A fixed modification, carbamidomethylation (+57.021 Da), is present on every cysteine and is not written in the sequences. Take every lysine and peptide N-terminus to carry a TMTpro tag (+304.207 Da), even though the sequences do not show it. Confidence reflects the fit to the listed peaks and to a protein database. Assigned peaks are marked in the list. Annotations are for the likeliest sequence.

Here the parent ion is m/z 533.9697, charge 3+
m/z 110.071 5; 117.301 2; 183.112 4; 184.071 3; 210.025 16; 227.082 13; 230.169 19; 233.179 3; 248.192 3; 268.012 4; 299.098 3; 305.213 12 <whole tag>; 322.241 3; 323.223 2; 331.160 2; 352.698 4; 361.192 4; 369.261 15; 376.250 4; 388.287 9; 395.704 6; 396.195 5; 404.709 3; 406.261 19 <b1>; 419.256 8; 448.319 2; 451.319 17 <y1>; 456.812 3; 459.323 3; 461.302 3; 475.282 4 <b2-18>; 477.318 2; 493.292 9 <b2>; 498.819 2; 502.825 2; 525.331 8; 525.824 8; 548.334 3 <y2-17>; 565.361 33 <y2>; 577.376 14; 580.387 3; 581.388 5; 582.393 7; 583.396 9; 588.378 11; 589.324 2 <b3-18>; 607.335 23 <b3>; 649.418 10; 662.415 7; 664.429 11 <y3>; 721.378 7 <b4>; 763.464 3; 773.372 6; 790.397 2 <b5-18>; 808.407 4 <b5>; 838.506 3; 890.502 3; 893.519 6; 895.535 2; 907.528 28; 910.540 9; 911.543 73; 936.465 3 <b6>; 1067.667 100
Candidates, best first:
* TSNNSQVNK | firm
Modifications: only the fixed ones; Chemical formula: C54[13C]14H116N16[15N]4O23; Precursor mass error: -0.0 ppm; Matched intensity: 24%; Backbone bonds with an ion: 8 of 8; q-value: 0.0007; Order not shown by the fragments: none

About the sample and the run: Species of origin: Rattus norvegicus. Recorded for this sample: material: primary neurons. Protease: trypsin. MS/MS acquired on Orbitrap Exploris 480. Multiply charged fragments may be listed at their singly charged m/z, since the data were charge-deconvoluted.